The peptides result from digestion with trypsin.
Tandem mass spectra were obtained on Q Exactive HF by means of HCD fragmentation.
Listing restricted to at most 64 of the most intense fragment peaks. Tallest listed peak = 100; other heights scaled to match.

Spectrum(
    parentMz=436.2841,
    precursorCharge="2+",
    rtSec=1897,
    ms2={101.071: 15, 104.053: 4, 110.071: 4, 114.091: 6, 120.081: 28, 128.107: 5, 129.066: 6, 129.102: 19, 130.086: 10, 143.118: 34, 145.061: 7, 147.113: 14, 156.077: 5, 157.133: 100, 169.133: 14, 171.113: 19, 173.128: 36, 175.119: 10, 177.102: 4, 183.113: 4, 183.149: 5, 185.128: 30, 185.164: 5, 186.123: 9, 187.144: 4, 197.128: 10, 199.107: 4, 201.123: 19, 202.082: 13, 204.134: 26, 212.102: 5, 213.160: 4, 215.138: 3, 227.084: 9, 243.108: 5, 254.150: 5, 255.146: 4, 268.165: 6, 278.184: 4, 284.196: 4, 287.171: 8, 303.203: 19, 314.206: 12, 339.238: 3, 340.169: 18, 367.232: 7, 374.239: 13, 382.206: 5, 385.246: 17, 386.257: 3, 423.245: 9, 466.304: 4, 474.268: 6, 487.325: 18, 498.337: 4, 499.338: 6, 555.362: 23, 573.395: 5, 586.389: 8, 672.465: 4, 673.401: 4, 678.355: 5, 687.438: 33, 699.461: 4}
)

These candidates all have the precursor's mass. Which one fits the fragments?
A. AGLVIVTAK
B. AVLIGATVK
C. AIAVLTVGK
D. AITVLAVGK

D. Matched fragment ions of the b and y series: 2 for A, 3 for B, 5 for C and 9 for D.

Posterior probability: 99%
Assigned peaks: 129.102 is y1-H2O | 130.086 is y1-NH3 | 143.118 is int. AV-CO | 147.113 is y1 | 157.133 is a2 | 171.113 is int. AV | 173.128 is int. TV-CO | 183.113 is int. TV-H2O | 185.128 is b2 | 185.164 is int. VL-CO | 186.123 is y2-H2O | 187.144 is int. IT-CO | 197.128 is int. IT-H2O | 201.123 is int. TV | 204.134 is y2 | 213.160 is int. VL | 215.138 is int. IT | 268.165 is b3-H2O | 284.196 is int. VLA | 303.203 is y3 | 314.206 is int. ITV | 367.232 is b4-H2O | 374.239 is y4 | 385.246 is b4 | 487.325 is y5 | 586.389 is y6 | 687.438 is y7